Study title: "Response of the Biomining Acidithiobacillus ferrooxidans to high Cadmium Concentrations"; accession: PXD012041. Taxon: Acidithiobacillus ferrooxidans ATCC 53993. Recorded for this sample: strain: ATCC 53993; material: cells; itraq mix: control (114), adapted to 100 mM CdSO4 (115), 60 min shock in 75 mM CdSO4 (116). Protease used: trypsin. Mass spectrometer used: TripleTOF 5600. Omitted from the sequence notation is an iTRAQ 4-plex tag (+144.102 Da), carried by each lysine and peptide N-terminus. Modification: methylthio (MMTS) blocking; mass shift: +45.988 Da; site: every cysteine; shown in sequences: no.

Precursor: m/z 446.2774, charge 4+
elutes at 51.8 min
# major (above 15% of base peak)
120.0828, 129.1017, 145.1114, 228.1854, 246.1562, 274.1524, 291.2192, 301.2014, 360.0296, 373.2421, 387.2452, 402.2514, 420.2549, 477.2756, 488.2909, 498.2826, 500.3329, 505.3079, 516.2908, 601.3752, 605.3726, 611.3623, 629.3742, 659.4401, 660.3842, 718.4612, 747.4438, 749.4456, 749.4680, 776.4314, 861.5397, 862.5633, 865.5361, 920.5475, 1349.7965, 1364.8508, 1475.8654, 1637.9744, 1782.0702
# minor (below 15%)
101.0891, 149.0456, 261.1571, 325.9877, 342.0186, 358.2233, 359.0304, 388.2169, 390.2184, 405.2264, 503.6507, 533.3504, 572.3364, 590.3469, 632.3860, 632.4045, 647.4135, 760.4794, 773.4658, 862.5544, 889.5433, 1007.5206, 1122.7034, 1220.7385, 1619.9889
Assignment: EGGKLFLKGEK (prob. 0.99)
Elemental formula: C71[13C]12H140N18[15N]4O20; Backbone bonds with an ion: 8 of 10; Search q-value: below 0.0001; Taxon: Acidithiobacillus ferrooxidans
Matched peaks: imm. F (120.0828); a(1) (246.1562); b(1) (274.1524); y(1) (291.2192); b(5)(2+) (387.2452); y(2)-H2O (402.2514); y(2) (420.2549); y(3) (477.2756); y(10)(3+) (503.6507); y(6)(2+) (505.3079); int. KLF (533.3504); b(4) (660.3842); y(4) (749.4680); b(5) (773.4658); y(5) (862.5633); b(6) (920.5475); y(7) (1122.7034)